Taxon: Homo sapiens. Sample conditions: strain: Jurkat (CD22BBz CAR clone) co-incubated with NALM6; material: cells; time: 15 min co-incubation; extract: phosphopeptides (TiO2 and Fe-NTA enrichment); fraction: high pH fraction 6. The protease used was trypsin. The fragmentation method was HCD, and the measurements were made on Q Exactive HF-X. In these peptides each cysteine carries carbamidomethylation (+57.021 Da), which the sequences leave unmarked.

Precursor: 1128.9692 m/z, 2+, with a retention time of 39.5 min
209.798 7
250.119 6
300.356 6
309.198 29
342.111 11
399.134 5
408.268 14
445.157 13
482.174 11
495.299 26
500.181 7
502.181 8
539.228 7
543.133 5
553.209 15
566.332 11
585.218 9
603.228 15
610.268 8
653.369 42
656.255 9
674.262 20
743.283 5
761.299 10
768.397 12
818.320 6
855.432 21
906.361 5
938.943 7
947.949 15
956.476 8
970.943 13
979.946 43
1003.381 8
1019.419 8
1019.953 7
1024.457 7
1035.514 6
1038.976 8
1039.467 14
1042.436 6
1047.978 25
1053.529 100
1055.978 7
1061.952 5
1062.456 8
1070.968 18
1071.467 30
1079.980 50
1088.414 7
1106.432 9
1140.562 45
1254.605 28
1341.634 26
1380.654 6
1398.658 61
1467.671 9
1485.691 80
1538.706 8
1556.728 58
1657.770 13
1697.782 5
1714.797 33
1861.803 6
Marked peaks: 309.198 y2; 408.268 y3; 495.299 y4; 566.332 y5; 653.369 y6; 768.397 y7; 855.432 y8; 956.476 y9; 1053.529 y10; 1140.562 y11; 1254.605 y12; 1341.634 y13; 1398.658 y14; 1485.691 y15; 1556.728 y16; 1657.770 y17; 1714.797 y18; 979.946 y20++; 543.133 b4; 1035.514 y10-H2O; 1380.654 y14-H2O; 1467.671 y15-H2O; 1538.706 y16-H2O; 1697.782 y18-NH3; 947.949 y20-CH4SO++; 970.943 y20-H2O++; 445.157 b4-H3PO4; 502.181 b5-H3PO4; 603.228 b6-H3PO4; 674.262 b7-H3PO4; 761.299 b8-H3PO4; 818.320 b9-H3PO4; 1106.432 b12-H3PO4; 1079.980 precursor-H3PO4++
Peptide call: MS(+79.97)PM(+15.99)GTASGSNSPTSDSASVQR(+6.02), fairly high, 90% / M(+15.99)S(+79.97)PMGTASGSNSPTSDSASVQR(+6.02), very low, 5%
The site of the modification is ambiguous.
Calculated mass: 2255.9131 Da
Backbone bonds with an ion: 18 of 21
Protein: AN1-type zinc finger protein 5 (ZFAND5, O76080)
Species: Homo sapiens
Order not fixed by the main ion series: M1-S2, P3-M4, Q21-R22